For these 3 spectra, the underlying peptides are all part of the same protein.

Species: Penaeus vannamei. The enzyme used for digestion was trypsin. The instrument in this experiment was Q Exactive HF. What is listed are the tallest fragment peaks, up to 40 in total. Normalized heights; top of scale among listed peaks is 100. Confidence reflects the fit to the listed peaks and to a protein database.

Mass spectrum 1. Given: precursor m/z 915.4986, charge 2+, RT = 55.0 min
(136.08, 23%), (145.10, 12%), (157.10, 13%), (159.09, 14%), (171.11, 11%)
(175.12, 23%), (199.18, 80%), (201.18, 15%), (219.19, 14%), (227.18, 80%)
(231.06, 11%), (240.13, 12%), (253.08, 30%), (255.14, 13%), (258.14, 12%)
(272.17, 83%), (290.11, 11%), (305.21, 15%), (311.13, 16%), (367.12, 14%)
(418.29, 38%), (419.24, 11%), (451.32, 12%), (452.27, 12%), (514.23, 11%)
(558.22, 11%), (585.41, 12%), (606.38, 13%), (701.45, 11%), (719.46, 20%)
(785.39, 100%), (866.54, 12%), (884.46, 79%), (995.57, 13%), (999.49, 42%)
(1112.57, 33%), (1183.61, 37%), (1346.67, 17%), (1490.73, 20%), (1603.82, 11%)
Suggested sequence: ILLGSYALDVPWTEPR (99%)
Fragment annotation: 785.39 -> y(6)+ | 272.17 -> y(2)+ | 227.18 -> b(2)+ | 199.18 -> a(2)+ | 884.46 -> y(7)+ | 999.49 -> y(8)+ | 1183.61 -> y(10)+ | 1112.57 -> y(9)+ | 175.12 -> y(1)+ | 136.08 -> imm Y | 1490.73 -> y(13)+ | 1346.67 -> y(11)+ | 159.09 -> imm W | 255.14 -> y(2)-NH3+ | 258.14 -> int(LGS) | 240.13 -> int(LGS-H2O) | 171.11 -> int(LG) | 514.23 -> int(PWTE) | 1603.82 -> y(14)+

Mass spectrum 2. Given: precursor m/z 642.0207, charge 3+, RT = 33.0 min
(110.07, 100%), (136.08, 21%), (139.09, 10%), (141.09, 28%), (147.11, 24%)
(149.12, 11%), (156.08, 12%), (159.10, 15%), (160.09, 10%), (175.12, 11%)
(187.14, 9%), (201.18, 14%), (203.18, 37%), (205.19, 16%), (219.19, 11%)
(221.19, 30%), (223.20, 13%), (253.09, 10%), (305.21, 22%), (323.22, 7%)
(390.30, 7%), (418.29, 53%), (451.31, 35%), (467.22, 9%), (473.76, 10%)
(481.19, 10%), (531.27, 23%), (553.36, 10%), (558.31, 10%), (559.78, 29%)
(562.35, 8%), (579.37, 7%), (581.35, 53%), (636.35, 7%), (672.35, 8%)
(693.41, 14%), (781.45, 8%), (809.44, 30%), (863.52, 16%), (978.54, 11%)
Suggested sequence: [iTRAQ8plex]-LYPMHDGLNQK[iTRAQ8plex] (99%)
Fragment annotation: 110.07 -> imm H | 418.29 -> b(1)+ | 581.35 -> b(2)+ | 451.31 -> y(1)+ | 809.44 -> b(4)+ | 559.78 -> b(7)++ | 531.27 -> b(6)++ | 136.08 -> imm Y | 863.52 -> y(5)+ | 693.41 -> y(3)+ | 978.54 -> y(6)+ | 553.36 -> a(2)+ | 253.09 -> int(HD) | 558.31 -> y(7)++ | 473.76 -> b(5)++ | 781.45 -> a(4)+ | 562.35 -> y(2)-NH3+ | 672.35 -> y(9)++ | 579.37 -> y(2)+ | 636.35 -> precursor-NH3+++ | 390.30 -> a(1)+

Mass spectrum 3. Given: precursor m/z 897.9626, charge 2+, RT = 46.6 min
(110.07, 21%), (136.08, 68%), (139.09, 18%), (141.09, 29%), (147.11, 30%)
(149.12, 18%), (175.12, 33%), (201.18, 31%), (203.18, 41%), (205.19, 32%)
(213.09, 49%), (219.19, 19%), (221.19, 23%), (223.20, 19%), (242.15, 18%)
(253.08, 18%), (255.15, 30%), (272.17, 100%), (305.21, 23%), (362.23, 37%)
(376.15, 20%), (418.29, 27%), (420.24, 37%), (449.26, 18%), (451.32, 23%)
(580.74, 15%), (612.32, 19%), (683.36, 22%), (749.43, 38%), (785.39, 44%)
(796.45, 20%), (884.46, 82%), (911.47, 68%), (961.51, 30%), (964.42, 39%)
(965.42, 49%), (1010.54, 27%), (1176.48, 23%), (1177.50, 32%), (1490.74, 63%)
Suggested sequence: [iTRAQ8plex]-GSYALDVPWTEPR (99%)
Fragment annotation: 272.17 -> y(2)+ | 884.46 -> y(7)+ | 136.08 -> imm Y | 911.47 -> b(6)+ | 785.39 -> y(6)+ | 362.23 -> b(1)+ | 175.12 -> y(1)+ | 255.15 -> y(2)-NH3+ | 1010.54 -> b(7)+ | 683.36 -> b(4)+ | 796.45 -> b(5)+ | 612.32 -> b(3)+ | 449.26 -> b(2)+

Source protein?
Peptidase M60 domain-containing protein (C7M84_018878, A0A423SGB9).

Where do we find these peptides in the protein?
ILLGSYALDVPWTEPR (100-115), GSYALDVPWTEPR (103-115), LYPMHDGLNQK (120-130).

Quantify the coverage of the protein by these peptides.
27 out of 753 residues (4%).